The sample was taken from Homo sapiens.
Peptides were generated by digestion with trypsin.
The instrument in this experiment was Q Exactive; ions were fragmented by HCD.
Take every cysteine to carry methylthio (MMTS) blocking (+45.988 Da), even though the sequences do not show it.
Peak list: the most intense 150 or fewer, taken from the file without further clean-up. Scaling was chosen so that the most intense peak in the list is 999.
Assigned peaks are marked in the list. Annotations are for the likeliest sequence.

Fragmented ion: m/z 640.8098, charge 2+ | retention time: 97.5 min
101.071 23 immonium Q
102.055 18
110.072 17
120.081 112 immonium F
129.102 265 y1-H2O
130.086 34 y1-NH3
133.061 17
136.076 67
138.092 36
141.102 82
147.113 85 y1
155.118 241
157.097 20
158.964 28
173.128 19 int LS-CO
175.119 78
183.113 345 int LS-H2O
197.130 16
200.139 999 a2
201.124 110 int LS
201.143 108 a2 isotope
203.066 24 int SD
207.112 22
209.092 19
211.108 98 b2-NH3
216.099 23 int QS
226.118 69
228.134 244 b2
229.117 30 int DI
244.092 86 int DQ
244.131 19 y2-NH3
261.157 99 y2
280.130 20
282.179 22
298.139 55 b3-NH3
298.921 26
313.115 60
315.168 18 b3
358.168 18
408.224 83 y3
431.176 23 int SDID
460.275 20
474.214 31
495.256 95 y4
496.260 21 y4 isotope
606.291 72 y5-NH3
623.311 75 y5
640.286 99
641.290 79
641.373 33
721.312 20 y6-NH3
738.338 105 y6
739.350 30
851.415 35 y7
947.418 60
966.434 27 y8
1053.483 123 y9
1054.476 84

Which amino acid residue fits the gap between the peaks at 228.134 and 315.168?
It works out to 87.034, which fits serine (S) (residue mass 87.032).

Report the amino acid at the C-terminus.
Lysine, symbol K.

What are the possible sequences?
#1 NLSDIDQSFNK 0.99

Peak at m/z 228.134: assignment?
m/z 228.134 is assigned as b2, that is, the first 2 residues (NL), charge 1+.

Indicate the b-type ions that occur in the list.
b2 and b3.

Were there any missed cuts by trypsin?
No site was missed.